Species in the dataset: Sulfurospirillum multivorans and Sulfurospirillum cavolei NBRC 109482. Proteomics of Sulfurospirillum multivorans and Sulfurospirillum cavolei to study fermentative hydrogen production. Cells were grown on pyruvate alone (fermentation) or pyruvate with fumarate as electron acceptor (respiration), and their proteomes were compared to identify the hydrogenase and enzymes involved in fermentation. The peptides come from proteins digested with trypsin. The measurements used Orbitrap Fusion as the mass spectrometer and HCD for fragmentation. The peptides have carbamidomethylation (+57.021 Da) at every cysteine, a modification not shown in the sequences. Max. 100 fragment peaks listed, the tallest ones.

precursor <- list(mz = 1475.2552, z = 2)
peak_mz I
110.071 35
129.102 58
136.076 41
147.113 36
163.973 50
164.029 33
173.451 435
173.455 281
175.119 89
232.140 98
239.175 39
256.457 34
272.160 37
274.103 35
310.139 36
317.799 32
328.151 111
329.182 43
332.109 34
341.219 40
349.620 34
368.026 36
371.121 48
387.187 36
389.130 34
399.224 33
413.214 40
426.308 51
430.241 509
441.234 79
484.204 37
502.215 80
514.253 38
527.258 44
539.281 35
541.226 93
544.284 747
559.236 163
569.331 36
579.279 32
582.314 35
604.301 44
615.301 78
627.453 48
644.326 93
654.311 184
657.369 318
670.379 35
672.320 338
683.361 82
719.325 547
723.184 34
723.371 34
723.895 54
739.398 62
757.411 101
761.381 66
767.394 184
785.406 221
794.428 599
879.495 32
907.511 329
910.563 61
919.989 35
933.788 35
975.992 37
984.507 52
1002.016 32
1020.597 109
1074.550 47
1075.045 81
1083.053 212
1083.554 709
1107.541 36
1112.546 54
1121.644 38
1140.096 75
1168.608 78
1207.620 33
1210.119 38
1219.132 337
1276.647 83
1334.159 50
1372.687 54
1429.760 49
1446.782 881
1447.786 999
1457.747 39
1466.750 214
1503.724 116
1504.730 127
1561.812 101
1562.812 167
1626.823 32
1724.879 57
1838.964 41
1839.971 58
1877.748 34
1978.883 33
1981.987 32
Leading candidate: GLIDDTGLPTELYDPNNTIIHINPTGR
Reliability: confident
Error: +2.7 ppm
Cleavages seen: 18 of 26
Precursor neutral mass: 2948.496 Da
Residues whose order the peaks leave open: G1-D4, P9-E11, P15-N17, P24-T25
Annotation:
110.071: immonium H
136.076: immonium Y
175.119: y1
232.140: y2
272.160: internal-TGL
274.103: internal-DTG
310.139: internal-PTE-H2O
328.151: internal-PTE
329.182: internal-NTI
332.109: internal-DDT
387.187: internal-DTGL
389.130: internal-DDTG
399.224: b4
413.214: y4-NH3
430.241: y4
441.234: internal-LPTE
514.253: b5
527.258: y5-NH3
544.284: y5
604.301: internal-PTELY
615.301: b6
644.326: a7
654.311: b7-H2O
657.369: y6
672.320: b7
719.325: internal-PTELYD
723.895: y13++
757.411: a8
767.394: b8-H2O
785.406: b8
794.428: y7
907.511: y8
1020.597: y9
1074.550: y19-NH3++
1075.045: y19-NH3++ iso1
1083.053: y19++
1112.546: b11
1121.644: y10
1207.620: b12-H2O
1210.119: y22-NH3++
1429.760: y13-NH3
1446.782: y13
1447.786: y13 iso1
1466.750: prec-NH3++
1503.724: b14
1504.730: b14 iso1
1561.812: y14
1562.812: y14 iso1
1724.879: y15